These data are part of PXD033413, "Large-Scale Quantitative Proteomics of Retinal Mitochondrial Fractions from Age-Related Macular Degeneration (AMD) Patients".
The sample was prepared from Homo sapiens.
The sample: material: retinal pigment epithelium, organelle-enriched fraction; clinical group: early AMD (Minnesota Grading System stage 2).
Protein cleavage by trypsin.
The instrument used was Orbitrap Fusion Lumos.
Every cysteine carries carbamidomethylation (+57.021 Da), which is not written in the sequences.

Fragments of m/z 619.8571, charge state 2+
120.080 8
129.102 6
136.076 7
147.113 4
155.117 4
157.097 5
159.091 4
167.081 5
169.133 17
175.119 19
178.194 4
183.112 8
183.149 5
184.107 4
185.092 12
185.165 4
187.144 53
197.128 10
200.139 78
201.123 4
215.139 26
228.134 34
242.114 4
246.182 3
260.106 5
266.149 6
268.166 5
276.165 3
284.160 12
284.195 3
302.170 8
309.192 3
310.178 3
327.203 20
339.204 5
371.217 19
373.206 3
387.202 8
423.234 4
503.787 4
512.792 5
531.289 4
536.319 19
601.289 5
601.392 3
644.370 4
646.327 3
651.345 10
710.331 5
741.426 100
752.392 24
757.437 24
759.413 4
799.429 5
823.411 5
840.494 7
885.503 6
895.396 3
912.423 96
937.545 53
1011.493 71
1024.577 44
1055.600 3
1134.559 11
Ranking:
1. TLSPVPLQLDR, probability 0.99
PTMs: none | Monoisotopic mass: 1237.7030 Da | Error: -2.7 ppm | Intensity explained: 39% | Cleavages seen: 7 of 10 | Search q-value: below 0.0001 | Protein: Arylsulfatase L (ARSL, P51690) | Measured neutral mass: 1237.700 Da
Marked peaks:
175.119: y1
187.144: a2
197.128: b2-H2O
215.139: b2
284.160: b3-H2O
302.170: b3
339.204: internal PLQ
371.217: y6++
503.787: y9-H2O++
512.792: y9++
531.289: y4
644.370: y5
741.426: y6
840.494: y7
937.545: y8
1024.577: y9
Probably mixed in: NLVCTDLFTR (2+, m/z 619.81): b2 228.134, y2 276.165, b3 327.203, y3 423.234, y4 536.319, y5 651.345, y6 752.392, y7 912.423, y8 1011.493